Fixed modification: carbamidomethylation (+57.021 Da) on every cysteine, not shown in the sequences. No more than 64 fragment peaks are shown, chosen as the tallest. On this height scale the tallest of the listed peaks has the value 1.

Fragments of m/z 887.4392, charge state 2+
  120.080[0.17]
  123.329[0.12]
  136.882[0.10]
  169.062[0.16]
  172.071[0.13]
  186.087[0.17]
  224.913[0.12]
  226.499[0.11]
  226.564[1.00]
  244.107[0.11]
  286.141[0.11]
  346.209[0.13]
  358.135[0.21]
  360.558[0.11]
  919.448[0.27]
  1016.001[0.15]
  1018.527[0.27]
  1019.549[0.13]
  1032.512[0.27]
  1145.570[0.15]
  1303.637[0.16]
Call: ANGDLGDIVEAEMLGAAK, tentative or ANGDIGDIVEAEMLGAAK, tentative
Mass alone cannot separate the I and L versions.
Ions assigned, assuming the first: 346.209: y4; 919.448: y9; 1018.527: y10; 1303.637: y13; 186.087: b2; 358.135: b4; 169.062: b2-NH3; 286.141: int. GDL

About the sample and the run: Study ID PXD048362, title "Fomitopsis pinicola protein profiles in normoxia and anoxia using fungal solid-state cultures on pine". The sample derives from Fomitopsis pinicola. Enzymatic digestion was performed using trypsin. Source instrument: Orbitrap Exploris 480.